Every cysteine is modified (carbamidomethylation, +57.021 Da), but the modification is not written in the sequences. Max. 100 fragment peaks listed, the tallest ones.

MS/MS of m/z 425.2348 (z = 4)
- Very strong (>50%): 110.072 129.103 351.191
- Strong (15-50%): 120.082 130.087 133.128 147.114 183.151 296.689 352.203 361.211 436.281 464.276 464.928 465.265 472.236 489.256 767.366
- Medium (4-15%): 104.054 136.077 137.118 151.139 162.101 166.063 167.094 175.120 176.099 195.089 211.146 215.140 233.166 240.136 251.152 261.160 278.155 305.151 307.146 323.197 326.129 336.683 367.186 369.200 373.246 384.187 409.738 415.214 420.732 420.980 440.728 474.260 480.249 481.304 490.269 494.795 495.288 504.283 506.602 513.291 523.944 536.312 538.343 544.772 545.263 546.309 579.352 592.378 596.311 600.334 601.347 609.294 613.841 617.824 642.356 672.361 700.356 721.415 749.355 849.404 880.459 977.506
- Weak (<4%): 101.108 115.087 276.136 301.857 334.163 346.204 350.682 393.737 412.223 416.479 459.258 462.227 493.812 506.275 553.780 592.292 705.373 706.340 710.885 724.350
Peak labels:
* 147.114 = y1 +K
* 278.155 = y2 +M
* 415.214 = y3 +H
* 472.236 = y4 +G
* 609.294 = y5 +H
* 305.151 = y5^2+
* 767.366 = y7 +GT
* 384.187 = y7^2+
* 880.459 = y8 +L
* 440.728 = y8^2+
* 977.506 = y9 +P
* 489.256 = y9^2+
* 553.780 = y10^2+ +E
* 617.824 = y11^2+ +K
* 412.223 = y11^3+
* 351.191 = b3 +RGH
* 176.099 = b3^2+
* 464.276 = b4 +I
* 296.689 = b5^2+ +K
* 721.415 = b6 +E
* 361.211 = b6^2+
* 409.738 = b7^2+ +P
* 494.795 = b9^2+ +LG
* 613.841 = b11^2+ +TH
* 642.356 = b12^2+ +G
* 710.885 = b13^2+ +H
* 474.260 = b13^3+
* 129.103 = y1-H2O
* 130.087 = y1-NH3
* 749.355 = y7-H2O
* 480.249 = y9-H2O^2+
* 544.772 = y10-H2O^2+
* 545.263 = y10-NH3^2+
* 334.163 = b3-NH3
* 167.094 = b3-H2O^2+
* 352.203 = b6-H2O^2+
* 536.312 = b10-H2O^2+
* 323.197 = a3
* 436.281 = a4
* 420.732 = precursor-H2O^4+
* 420.980 = precursor-NH3^4+
* 183.151 = internal-PL-CO
* 195.089 = internal-GH
* 211.146 = internal-PL
* 251.152 = internal-HI
* 326.129 = internal-GHM
* 506.275 = internal-PLGTH
* 101.108 = imm(K)
* 104.054 = imm(M)
* 110.072 = imm(H)
Proposed peptide: RGHIKEPLGTHGHMK
ID confidence: 99%
PTMs: none | Error: +9.2 ppm | Intensity explained: 69% | Bonds covered: 12 of 14 | Source protein: Pre-rRNA-processing protein TSR1 homolog (TSR1, Q2NL82) | Residues: 738-752 | Species: Homo sapiens | Observed mass: 1696.910 Da

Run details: Sample species: Homo sapiens. enzyme=trypsin. Fragmentation method: HCD.